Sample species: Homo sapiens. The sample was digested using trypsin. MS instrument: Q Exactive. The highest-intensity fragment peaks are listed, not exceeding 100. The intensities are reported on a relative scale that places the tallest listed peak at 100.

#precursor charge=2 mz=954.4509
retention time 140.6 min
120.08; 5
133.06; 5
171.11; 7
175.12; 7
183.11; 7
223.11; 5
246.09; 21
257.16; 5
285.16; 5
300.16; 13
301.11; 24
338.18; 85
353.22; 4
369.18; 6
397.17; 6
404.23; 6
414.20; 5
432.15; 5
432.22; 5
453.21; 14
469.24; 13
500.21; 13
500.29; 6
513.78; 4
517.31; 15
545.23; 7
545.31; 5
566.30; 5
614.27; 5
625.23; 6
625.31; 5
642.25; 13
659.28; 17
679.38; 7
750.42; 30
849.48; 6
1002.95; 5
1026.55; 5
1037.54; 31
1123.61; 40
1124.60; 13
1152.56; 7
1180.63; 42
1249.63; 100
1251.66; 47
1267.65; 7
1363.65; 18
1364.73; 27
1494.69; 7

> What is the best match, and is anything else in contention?
IGENMNPDGMVALLDYR
ID confidence: 99%
Other possibilities: none

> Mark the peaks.
171.11: b2
175.12: y1
246.09: internal-NM
300.16: b3
301.11: internal-GEN
338.18: y2
397.17: b4-NH3
414.20: b4
432.15: internal-GENM
453.21: y3
500.21: internal-PDGMV
545.23: b5
566.30: y4
625.31: y11++
642.25: b6-NH3
659.28: b6
679.38: y5
750.42: y6
849.48: y7
1037.54: y9
1152.56: y10
1249.63: y11
1363.65: y12
1494.69: y13

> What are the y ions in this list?
y1, y2, y3, y4, y5, y6, y7, y9, y10, y11, y12 and y13.

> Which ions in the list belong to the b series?
b2, b3, b4, b5 and b6.